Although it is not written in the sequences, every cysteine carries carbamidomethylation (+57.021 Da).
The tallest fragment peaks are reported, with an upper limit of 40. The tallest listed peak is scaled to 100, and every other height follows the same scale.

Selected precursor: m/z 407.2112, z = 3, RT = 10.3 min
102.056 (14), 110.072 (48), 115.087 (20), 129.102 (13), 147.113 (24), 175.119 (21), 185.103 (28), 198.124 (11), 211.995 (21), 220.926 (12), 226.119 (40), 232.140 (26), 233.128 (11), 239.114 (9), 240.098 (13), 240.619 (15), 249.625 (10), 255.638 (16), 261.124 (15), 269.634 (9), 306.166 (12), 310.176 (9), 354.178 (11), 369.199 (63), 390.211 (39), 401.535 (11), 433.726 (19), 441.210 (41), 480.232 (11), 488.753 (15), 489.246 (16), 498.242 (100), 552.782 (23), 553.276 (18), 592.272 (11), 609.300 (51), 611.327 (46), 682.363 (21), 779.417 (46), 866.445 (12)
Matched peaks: 102.06 [imm. E], 110.07 [imm. H], 175.12 [y_1], 185.10 [y_3++], 198.12 [a_2], 226.12 [b_2], 232.14 [y_2], 240.62 [y_4-H2O++], 249.63 [y_4++], 306.17 [y_5++], 354.18 [b_3], 369.20 [y_3], 390.21 [y_7++], 401.54 [p-NH3+++], 433.73 [y_8++], 441.21 [b_4], 480.23 [y_4-H2O], 488.75 [y_9-H2O++], 489.25 [y_9-NH3++], 498.24 [y_4], 552.78 [y_10-H2O++], 553.28 [y_10-NH3++], 592.27 [b_6-NH3], 609.30 [b_6], 611.33 [y_5], 682.36 [y_6], 779.42 [y_7], 866.45 [y_8]
Likeliest peptide: PQQSPAIEHGR
Match confidence: near certain
Not ruled out: -
Modified residues: none
Monoisotopic mass: 1218.6105 Da
Organism: Homo sapiens
Neutral mass: 1218.612 Da
Residues whose order the peaks leave open: P1-Q2

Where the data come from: The biological source of the sample is Homo sapiens. Recorded for this sample: strain: U2OS; material: cells; method: Q Exactive HF; fraction: F2. Protease used: trypsin. The fragmentation method was HCD.